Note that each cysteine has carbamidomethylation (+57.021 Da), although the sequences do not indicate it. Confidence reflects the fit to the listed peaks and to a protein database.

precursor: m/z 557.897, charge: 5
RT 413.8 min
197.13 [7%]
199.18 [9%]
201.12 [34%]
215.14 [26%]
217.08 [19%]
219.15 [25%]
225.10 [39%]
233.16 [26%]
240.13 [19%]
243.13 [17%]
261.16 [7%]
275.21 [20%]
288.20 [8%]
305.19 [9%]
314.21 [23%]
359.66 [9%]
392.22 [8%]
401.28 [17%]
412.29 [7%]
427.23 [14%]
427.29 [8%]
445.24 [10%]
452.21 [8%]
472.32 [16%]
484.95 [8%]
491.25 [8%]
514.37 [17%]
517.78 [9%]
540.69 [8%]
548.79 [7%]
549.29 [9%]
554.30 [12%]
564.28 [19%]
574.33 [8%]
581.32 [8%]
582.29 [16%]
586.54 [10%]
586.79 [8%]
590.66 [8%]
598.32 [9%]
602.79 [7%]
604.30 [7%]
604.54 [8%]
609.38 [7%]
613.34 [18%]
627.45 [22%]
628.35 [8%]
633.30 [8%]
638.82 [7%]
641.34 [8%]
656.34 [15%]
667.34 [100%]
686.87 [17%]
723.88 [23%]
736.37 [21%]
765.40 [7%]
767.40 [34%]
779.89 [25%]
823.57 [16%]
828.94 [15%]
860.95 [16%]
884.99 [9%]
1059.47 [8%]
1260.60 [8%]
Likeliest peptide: SHLNEHPLFEEVKLESLSHDAILK - 0.90
Molecular formula: C125H197N33O39; Calculated mass: 2784.4446 Da; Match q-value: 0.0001; Neutral mass: 2784.449 Da
Annotated peaks:
225.10 b2
613.34 y11++
554.30 precursor-H2O^5
359.66 b6++
427.29 y4-NH3
452.21 b4
484.95 y13+++
392.22 y7++
602.79 b10++

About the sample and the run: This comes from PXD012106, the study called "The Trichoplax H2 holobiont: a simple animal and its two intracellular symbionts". Species of origin: Trichoplax sp. H2. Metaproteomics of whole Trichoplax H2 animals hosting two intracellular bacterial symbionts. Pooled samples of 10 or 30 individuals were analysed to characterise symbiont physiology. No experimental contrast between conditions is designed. Recorded for this sample: material: whole animals. The proteins had been digested by trypsin. Instrument: Q Exactive, HCD.